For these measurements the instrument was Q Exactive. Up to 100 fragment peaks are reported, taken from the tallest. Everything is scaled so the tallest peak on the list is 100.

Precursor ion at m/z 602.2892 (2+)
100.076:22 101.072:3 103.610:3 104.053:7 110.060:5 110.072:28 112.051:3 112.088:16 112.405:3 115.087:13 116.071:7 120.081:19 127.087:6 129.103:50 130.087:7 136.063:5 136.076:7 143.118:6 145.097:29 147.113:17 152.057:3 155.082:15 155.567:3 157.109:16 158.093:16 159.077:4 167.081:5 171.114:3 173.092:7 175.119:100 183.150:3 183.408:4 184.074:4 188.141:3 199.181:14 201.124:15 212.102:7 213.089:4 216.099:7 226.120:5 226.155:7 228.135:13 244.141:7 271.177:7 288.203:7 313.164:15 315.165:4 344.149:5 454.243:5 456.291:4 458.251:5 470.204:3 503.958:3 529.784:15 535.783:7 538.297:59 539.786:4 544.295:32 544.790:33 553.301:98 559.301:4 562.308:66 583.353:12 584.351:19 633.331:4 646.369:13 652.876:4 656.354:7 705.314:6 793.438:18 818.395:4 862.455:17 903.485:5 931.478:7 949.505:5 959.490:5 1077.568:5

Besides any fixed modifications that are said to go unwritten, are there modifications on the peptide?
Yes, the peptide is modified: phosphorylation on S3.

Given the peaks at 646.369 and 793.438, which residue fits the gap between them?
For a gap of 147.069, the match is phenylalanine (F), with residue mass 147.068.

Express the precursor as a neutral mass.
The m/z less the proton mass (1.00728), all multiplied by 2, is 1202.564 Da.

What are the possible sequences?
RSS(ph)FGGMLLR
P(correct): 95%

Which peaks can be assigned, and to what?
{"imm M": 104.053, "imm R-NH3": 112.088, "imm F": 120.081, "y1-H2O": 157.109, "y1-NH3": 158.093, "y1": 175.119, "b2": 244.141, "y2-NH3": 271.177, "y2": 288.203, "b3-H3PO4": 313.164, "parent-H3PO4²⁺": 553.301, "y6": 646.369, "b7-H3PO4": 705.314, "y7": 793.438, "b8-H3PO4": 818.395, "y8-H3PO4": 862.455, "b9-H3PO4": 931.478}

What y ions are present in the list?
y1, y2, y6 and y7.

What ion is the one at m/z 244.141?
The ion b2 gives the peak at m/z 244.141; it corresponds to the first 2 residues (RS), charge 1+.

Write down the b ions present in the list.
b2.

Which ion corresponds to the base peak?
You are looking at y1 at m/z 175.119, which corresponds to the last residue (R), charge 1+.